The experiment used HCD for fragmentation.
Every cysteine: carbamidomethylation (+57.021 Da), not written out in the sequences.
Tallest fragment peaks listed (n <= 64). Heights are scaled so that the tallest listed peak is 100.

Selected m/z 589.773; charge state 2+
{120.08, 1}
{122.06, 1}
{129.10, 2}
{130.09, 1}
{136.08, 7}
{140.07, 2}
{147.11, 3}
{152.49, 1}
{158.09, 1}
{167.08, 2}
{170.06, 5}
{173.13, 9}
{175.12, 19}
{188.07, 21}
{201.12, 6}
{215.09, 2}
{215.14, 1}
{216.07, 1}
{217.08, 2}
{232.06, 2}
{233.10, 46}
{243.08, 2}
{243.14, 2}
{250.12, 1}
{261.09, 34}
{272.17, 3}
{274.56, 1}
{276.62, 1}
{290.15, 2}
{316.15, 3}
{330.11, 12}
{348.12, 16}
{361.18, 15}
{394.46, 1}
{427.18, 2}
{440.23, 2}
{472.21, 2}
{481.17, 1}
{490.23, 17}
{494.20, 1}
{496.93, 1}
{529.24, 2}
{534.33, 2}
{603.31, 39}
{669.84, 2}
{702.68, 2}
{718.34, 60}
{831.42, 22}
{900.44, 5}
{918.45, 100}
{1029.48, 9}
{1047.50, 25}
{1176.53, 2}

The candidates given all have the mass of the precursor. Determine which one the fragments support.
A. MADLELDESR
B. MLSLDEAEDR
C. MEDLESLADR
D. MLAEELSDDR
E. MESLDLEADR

Candidate E, MESLDLEADR.

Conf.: 99%
Annotated peaks: y(1) (175.12); y(2) (290.15); y(3) (361.18); y(4) (490.23); y(5) (603.31); y(6) (718.34); y(7) (831.42); y(8) (918.45); y(9) (1047.50); b(2) (261.09); b(3) (348.12); y(1)-NH3 (158.09); y(4)-H2O (472.21); y(8)-H2O (900.44); y(9)-H2O (1029.48); b(2)-H2O (243.08); b(3)-H2O (330.11); a(2) (233.10); SL-CO internal (173.13); SL internal (201.12); LE-CO internal (215.14); ES internal (217.08); LE internal (243.14); SLD internal (316.15)